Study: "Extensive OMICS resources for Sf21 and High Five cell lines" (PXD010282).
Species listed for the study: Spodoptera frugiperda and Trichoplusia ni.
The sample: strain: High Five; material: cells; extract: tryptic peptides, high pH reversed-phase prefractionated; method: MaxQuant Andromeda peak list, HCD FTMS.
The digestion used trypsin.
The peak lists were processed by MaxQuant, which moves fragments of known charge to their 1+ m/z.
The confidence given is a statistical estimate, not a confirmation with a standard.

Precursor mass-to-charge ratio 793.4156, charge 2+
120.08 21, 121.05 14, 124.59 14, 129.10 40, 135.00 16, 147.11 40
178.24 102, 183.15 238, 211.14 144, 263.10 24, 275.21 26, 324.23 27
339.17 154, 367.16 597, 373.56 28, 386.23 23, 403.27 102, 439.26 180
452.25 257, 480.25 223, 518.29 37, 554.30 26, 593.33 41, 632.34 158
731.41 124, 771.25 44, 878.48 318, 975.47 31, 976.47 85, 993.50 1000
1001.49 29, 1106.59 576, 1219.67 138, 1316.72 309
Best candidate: [Gln->pyro-Glu]-QSAPLIDFVNDQKK
Chance of being right: 99%
Also possible: none close
PTMs: cyclisation to pyroglutamate on the N-terminus; Bond coverage: 11 of 13; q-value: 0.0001; Protein match: Solute carrier family 12 member 9 (LOC113496262, A0A7E5VSC7); Species: Trichoplusia ni
Fragment annotation:
147.11: y1
275.21: y2
403.27: y3
518.29: y4
632.34: y5
731.41: y6
878.48: y7
993.50: y8
1106.59: y9
1219.67: y10
1316.72: y11
367.16: b4
480.25: b5
593.33: b6
129.10: y1-H2O
386.23: y3-NH3
976.47: y8-NH3
339.17: a4
452.25: a5
183.15: internal PL-CO
211.14: internal PL
263.10: internal DF
439.26: internal PLID
120.08: imm F